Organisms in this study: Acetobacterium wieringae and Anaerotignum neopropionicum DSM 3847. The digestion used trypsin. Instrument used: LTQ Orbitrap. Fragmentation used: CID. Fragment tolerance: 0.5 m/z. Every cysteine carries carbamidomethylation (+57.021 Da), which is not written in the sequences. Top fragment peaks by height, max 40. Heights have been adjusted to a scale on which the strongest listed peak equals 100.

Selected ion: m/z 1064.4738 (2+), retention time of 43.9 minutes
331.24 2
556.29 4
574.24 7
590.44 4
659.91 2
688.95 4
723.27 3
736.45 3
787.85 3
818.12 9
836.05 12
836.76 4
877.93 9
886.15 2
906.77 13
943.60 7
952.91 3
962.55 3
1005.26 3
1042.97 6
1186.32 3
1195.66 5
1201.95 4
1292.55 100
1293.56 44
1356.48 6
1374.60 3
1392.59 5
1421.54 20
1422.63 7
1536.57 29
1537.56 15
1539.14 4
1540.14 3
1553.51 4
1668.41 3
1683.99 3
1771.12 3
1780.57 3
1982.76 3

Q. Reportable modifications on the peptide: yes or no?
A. No, none.

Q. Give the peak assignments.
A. 331.24 [y3]; 574.24 [b5-18]; 736.45 [y6]; 818.12 [b7-18]; 836.05 [b7]; 886.15 [y15^2]; 906.77 [y8]; 943.60 [y16^2]; 1195.66 [y10]; 1292.55 [y11]; 1293.56 [y11 13C]; 1374.60 [b12-18]; 1392.59 [b12]; 1421.54 [y12]; 1422.63 [y12 13C]; 1536.57 [y13]; 1537.56 [y13 13C]; 1668.41 [b14]

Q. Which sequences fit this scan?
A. ELDSFDEPECGLFEEIAK (99%)

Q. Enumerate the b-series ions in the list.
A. b7, b12 and b14.